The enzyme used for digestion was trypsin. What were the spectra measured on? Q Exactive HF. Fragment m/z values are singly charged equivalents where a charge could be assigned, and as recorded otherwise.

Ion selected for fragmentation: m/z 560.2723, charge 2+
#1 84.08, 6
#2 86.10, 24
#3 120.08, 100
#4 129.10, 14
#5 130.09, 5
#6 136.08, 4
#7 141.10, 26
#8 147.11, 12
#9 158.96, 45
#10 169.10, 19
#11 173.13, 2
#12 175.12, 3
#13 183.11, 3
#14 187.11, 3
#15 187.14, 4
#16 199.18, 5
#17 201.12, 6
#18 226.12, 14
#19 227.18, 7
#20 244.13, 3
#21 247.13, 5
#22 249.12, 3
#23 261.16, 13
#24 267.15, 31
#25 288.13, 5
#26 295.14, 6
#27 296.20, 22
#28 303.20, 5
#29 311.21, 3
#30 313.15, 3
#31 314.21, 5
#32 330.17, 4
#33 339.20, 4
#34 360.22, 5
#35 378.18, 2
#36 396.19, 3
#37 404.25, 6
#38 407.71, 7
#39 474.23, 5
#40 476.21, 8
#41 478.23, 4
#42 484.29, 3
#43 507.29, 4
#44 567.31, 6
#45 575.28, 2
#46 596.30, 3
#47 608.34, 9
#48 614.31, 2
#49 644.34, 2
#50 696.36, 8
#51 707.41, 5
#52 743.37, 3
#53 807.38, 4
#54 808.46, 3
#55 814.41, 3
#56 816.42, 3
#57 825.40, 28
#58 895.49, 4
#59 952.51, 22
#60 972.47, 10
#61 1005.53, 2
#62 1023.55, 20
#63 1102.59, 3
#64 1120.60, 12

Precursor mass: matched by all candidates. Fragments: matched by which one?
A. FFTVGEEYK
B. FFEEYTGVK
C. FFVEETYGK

B
b and y ion matches: 6 for A, 8 for B and 4 for C.

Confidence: almost certain
Assigned peaks: Imm-K-NH3 at 84.08, Imm-F at 120.08, y1-H2O at 129.10, y1-NH3 at 130.09, Imm-Y at 136.08, y1 at 147.11, a2 at 267.15, b2 at 295.14, y3 at 303.20, a3 at 396.19, y4 at 404.25, y5 at 567.31, y6 at 696.36, y7-H2O at 807.38, y7 at 825.40, y8 at 972.47